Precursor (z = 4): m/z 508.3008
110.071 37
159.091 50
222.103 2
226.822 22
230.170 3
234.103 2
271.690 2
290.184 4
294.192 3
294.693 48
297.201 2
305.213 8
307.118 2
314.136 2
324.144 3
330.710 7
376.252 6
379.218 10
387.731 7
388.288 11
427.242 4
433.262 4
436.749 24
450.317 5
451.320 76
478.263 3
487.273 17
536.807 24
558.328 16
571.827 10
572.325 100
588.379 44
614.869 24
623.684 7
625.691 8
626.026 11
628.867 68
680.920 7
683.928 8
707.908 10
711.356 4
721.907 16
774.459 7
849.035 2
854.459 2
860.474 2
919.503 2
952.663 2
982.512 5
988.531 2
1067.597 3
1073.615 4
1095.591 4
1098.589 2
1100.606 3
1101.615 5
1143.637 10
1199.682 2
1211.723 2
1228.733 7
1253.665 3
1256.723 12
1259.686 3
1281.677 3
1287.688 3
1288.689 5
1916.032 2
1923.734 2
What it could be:
- (+304.21)-AQRPDTVALWHK(+304.21) [confident]
Chemical formula: C80[13C]14H150N22[15N]4O23
Monoisotopic mass: 2029.1718 Da
Precursor error: +1.1 ppm
Share of listed intensity explained: 72%
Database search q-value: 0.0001
Source protein: 2-methylcitrate dehydratase (Bd2500, Q6MKA6)
Protein positions: 374-385
Measured neutral mass: 2029.174 Da
Order not shown by the fragments: Q2-R3, P4-D5
Annotated peaks: {"572.325": "b8++", "451.320": "y1", "628.867": "b9++", "159.091": "W immonium", "294.693": "y2++", "588.379": "y2", "110.071": "H immonium", "436.749": "b5++", "536.807": "b7++", "487.273": "b6++", "721.907": "b10++", "1256.723": "b9", "1143.637": "b8", "379.218": "y3-NH3++", "305.213": "whole tag", "1228.733": "a9", "387.731": "y3++", "774.459": "y3", "330.710": "b3++", "376.252": "b1", "324.144": "WH internal", "478.263": "b6-H2O++", "314.136": "PDT internal"}

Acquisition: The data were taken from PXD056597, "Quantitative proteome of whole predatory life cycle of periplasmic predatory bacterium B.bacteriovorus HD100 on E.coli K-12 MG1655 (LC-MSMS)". Taxon: Bdellovibrio bacteriovorus HD100. Experimental condition: strain: HD100 and K-12 MG1655; material: cell pellet; genotype: wild type; medium: Ca/HEPES buffer. Cleavage enzyme: trypsin. Instrument: Orbitrap Fusion Lumos.